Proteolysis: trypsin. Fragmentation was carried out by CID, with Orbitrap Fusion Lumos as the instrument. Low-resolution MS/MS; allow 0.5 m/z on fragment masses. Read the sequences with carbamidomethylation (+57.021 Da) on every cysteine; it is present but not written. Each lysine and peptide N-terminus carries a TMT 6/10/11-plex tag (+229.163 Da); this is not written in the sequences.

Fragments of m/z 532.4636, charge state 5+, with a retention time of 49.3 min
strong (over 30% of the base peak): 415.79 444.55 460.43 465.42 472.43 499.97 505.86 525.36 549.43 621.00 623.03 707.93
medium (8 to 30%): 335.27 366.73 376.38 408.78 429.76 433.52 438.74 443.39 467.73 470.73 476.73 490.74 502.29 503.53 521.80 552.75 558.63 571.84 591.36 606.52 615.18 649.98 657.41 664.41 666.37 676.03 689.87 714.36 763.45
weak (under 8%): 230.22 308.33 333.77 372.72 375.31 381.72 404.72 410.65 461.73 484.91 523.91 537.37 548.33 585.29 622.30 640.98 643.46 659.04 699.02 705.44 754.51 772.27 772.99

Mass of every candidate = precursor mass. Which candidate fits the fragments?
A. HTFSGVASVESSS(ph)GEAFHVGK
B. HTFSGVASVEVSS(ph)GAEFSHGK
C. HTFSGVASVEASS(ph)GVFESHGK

Result: A, HTFSGVASVESSS(ph)GEAFHVGK. Matching the b and y ions to the spectrum gives 21 for A, 19 for B and 15 for C.

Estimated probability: 0.85
Could also be: HTFSGVASVESS(ph)SGEAFHVGK - 0.10
Annotated peaks (first sequence): {"y1 +K": 376.38, "y2 +G": 433.52, "y4^2 +HV": 335.27, "y6^2 +AF": 444.55, "y9^2 +S(ph)GE": 621.00, "y10^2 +S": 664.41, "y11^2 +S": 707.93, "y11^3": 472.43, "b3^2 +HTF": 308.33, "b6^2 +SGV": 429.76, "b7^2 +A": 465.42, "b9^2 +SV": 558.63, "b10^2 +E": 623.03, "b11^2 +S": 666.37, "y11-H3PO4^2": 659.04}